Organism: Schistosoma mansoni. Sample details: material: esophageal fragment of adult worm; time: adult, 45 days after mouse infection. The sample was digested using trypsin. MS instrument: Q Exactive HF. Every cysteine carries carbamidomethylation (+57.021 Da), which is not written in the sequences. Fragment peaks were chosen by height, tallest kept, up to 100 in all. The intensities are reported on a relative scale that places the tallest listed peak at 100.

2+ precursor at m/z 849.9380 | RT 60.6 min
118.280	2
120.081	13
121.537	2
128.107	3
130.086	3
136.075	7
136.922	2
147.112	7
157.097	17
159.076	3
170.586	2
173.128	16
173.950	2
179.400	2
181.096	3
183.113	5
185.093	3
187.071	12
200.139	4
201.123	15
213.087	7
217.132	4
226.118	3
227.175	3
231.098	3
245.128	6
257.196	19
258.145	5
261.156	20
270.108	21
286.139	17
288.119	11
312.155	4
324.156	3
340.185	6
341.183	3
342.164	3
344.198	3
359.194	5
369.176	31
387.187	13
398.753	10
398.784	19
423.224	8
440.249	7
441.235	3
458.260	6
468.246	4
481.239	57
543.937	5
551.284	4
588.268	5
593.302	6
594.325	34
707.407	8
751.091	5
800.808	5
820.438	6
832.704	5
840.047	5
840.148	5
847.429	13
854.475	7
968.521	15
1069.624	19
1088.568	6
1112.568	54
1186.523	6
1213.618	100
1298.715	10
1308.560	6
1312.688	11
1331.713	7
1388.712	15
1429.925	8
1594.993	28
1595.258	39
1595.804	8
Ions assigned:
120.08: imm F
130.09: y1-17
136.08: imm Y
147.11: y1
157.10: b2
159.08: internal-TG
173.13: internal-TV-28
183.11: internal-TV-18
187.07: internal-GE
201.12: internal-TV
213.09: internal-ET-18
227.18: internal-LL
231.10: internal-ET
258.15: a3
261.16: y3
270.11: internal-GET-18
286.14: b3
288.12: internal-GET
359.19: a4
369.18: b4-18
387.19: b4
468.25: b5-18
481.24: y5
594.33: y6
707.41: y7
854.48: y8
968.52: y9
1112.57: y11
1213.62: y12
1312.69: y13
Sequence: VGETVTGSNFLLGYGGK, confident
Modifications: none
Monoisotopic mass: 1697.8625 Da
Precursor error: -0.6 ppm
Matched intensity: 60%
Backbone bonds with an ion: 12 of 16
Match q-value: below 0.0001
Source protein: Ribokinase (G4VBK5)
Position in protein: 26-42
Neutral mass: 1697.861 Da
Residues whose order the peaks leave open: V1-G2, G7-S8, G13-Y14